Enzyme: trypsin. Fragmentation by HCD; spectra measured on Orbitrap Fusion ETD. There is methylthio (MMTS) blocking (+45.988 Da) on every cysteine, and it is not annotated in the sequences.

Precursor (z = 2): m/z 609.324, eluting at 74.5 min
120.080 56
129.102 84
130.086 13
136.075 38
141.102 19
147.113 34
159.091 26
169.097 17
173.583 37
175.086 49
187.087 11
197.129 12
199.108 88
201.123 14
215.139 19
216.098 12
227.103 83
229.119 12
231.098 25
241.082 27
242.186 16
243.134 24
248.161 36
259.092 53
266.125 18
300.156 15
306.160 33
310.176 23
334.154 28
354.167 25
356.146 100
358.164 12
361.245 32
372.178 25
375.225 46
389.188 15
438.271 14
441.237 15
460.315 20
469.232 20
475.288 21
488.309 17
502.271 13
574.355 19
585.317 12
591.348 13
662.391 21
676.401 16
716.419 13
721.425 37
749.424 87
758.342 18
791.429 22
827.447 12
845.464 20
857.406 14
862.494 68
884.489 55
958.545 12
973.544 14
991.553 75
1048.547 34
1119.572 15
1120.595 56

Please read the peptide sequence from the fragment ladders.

The precursor at m/z 609.324, charge 2+, has a neutral mass of 1216.633 Da.

Take water plus a proton (19.018) as the start and read the y series from the C-terminus:
y1 147.113: +128.095 = K
y2 248.161: +101.048 = T
y3 361.245: +113.084 = L/I
y4 460.315: +99.070 = V
y5 591.348: +131.033 = M
y6 662.391: +71.043 = A
y7 749.424: +87.033 = S
y9 991.553: +242.129 = tentatively E + L/I, or K + N, order unknown
y10 1120.595: +129.042 = E
Taking the last y ion from MH+ leaves 97.05 = P

b series, N-terminal end first, starting from the mass of a proton (1.007):
b2 227.103: +226.096 = tentatively E + P, order unknown
b3 356.146: +129.043 = E
b4 469.232: +113.086 = L/I
b ion 758.342: +289.110 = an open gap
b ion 857.406: +99.064 = V
(MH+ - H2O) less the final b ion: 342.22 = an open gap

The peptide PEEISAMVLTK is the match, with a theoretical mass of 1216.637 Da. Telling L from I takes more than these masses.

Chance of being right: 0.99
Annotated peaks: 129.102 y1-H2O, 130.086 y1-NH3, 147.113 y1, 197.129 internal-LT-H2O, 199.108 a2, 201.123 internal-IS, 215.139 internal-LT, 227.103 b2, 231.098 internal-EE-CO, 241.082 internal-EE-H2O, 243.134 internal-EI, 248.161 y2, 259.092 internal-EE, 354.167 internal-EEI-H2O, 356.146 b3, 361.245 y3, 372.178 internal-EEI, 389.188 internal-SAMV, 441.237 a4, 460.315 y4, 469.232 b4, 591.348 y5, 662.391 y6, 749.424 y7, 758.342 b7, 857.406 b8, 973.544 y9-H2O, 991.553 y9, 1120.595 y10